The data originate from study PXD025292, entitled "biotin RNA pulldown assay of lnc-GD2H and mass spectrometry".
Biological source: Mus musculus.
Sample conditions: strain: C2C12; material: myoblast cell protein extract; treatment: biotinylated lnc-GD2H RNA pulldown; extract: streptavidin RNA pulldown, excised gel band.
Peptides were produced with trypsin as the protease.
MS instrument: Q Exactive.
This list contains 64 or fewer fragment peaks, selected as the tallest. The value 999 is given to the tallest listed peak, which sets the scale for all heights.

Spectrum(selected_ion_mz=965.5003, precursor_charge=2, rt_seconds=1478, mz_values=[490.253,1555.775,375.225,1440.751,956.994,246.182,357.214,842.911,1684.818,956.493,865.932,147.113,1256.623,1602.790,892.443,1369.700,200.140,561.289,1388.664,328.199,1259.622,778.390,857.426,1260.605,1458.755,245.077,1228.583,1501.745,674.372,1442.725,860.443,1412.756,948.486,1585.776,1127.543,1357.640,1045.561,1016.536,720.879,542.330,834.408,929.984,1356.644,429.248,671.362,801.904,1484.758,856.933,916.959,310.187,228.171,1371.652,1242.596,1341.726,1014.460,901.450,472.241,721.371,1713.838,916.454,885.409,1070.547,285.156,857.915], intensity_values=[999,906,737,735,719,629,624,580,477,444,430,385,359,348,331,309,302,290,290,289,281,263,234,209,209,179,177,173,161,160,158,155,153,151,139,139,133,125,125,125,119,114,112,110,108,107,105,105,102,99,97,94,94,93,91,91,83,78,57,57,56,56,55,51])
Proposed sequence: AKQTLENERGELAN(deam)EVK, near certain
Formula: C80H136N24O31 | Share of listed intensity explained: 85% | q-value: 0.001 | From protein: Myosin-9 (Myh9, Q8VDD5) | Protein positions: 1218-1234 | Precursor neutral mass: 1928.986 Da | Stretches of unproven order: N7-E8, G10-E11
Fragment matches:
mz,ion
147.113,y_1
246.182,y_2
375.225,y_3
490.253,y_4
561.289,y_5
674.372,y_6
860.443,y_8
1016.536,y_9
1259.622,y_11
1388.664,y_12
1501.745,y_13
1602.790,y_14
801.904,y_14^2
865.932,y_15^2
929.984,y_16^2
200.140,b_2
328.199,b_3
429.248,b_4
542.330,b_5
1256.623,b_11
1369.700,b_12
1440.751,b_13
720.879,b_13^2
1555.775,b_14
778.390,b_14^2
1684.818,b_15
842.911,b_15^2
892.443,b_16^2
228.171,y_2-H2O
357.214,y_3-H2O
472.241,y_4-H2O
1242.596,y_11-NH3
1371.652,y_12-NH3
1585.776,y_14-NH3
1713.838,y_15-NH3
856.933,y_15-H2O^2
857.426,y_15-NH3^2
310.187,b_3-H2O
834.408,b_15-NH3^2
1412.756,a_13
956.493,parent-H2O^2
956.994,parent-NH3^2
245.077,int. N(deam)E